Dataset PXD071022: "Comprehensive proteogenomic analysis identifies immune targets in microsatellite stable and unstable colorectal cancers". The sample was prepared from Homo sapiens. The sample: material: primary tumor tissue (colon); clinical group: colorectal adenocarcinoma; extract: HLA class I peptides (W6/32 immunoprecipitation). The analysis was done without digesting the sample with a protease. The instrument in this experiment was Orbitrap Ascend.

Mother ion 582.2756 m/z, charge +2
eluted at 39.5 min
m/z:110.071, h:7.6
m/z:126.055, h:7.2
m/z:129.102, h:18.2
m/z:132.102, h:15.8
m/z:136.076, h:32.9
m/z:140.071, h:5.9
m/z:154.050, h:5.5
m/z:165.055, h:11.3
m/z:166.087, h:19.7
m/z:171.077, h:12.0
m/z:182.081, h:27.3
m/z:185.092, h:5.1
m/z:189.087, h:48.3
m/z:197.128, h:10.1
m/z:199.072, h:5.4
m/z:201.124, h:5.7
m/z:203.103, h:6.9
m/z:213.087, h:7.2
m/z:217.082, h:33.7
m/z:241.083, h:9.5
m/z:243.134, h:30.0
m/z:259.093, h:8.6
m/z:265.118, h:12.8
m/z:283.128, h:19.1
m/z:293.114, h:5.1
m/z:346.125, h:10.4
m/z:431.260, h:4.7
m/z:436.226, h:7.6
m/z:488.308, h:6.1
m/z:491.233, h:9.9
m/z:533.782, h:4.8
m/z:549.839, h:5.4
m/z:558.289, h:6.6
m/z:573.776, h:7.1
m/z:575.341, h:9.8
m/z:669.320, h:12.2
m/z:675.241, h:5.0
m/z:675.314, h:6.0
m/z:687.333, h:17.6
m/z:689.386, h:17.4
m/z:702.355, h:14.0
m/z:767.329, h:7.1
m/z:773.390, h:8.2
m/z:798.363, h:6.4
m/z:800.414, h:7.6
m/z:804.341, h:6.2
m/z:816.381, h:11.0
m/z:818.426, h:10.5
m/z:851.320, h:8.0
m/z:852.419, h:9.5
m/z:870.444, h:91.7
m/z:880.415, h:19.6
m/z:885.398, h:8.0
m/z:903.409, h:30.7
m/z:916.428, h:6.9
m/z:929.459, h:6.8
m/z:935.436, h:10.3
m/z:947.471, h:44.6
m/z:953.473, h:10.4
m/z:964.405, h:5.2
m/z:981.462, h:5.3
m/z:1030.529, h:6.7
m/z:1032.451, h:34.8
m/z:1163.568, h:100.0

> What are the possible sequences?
{"SEEENSKVEL": 0.99}

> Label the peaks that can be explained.
132.102 -> y1; 189.087 -> a2; 199.072 -> b2-H2O; 217.082 -> b2; 243.134 -> y2-H2O; 346.125 -> b3; 488.308 -> y4; 575.341 -> y5; 689.386 -> y6; 800.414 -> y7-H2O; 804.341 -> b7; 818.426 -> y7; 885.398 -> b8-H2O; 903.409 -> b8; 929.459 -> y8-H2O; 947.471 -> y8; 1032.451 -> b9